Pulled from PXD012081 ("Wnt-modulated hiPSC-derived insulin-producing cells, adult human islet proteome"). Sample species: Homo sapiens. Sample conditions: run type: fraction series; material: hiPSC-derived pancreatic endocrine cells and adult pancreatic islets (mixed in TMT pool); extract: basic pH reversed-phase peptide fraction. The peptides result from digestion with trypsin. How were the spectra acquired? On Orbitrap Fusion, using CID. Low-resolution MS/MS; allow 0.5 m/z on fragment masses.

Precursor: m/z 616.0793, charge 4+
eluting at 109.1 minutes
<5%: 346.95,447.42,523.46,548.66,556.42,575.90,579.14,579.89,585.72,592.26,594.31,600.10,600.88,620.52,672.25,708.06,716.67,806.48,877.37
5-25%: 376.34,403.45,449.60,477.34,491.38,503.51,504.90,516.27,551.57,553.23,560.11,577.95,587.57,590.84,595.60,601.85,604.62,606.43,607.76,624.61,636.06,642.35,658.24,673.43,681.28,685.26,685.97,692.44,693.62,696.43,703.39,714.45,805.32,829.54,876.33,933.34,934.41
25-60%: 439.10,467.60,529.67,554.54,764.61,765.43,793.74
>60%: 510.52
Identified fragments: 376.34 is y1+ +K(+229.16), 594.31 is y3+ +M(+15.99)A, 681.28 is y9++, 510.52 is y11+++ +PA, 793.74 is y12++ +G, 529.67 is y12+++, 590.84 is y14+++ +LA, 692.44 is b4+, 805.32 is b5+ +L, 876.33 is b6+ +A, 933.34 is b7+ +G, 551.57 is b9++ +PA, 693.62 is b4+ iso1, 806.48 is b5+ iso1, 877.37 is b6+ iso1
Ranked matches:
  (+229.16)-YEVALAGPALELHNC(+57.02)M(+15.99)AK(+229.16), 0.99
Formula: C103[13C]8H179N25[15N]2O31S2; Monoisotopic mass: 2460.2911 Da; Error: -1.2 ppm; Matched intensity: 39%; Backbone bonds with an ion: 7 of 17; Species: Homo sapiens; Observed mass: 2460.288 Da; Order taken from the database: Y1-A4, P8-A9, L10-C15, M16-A17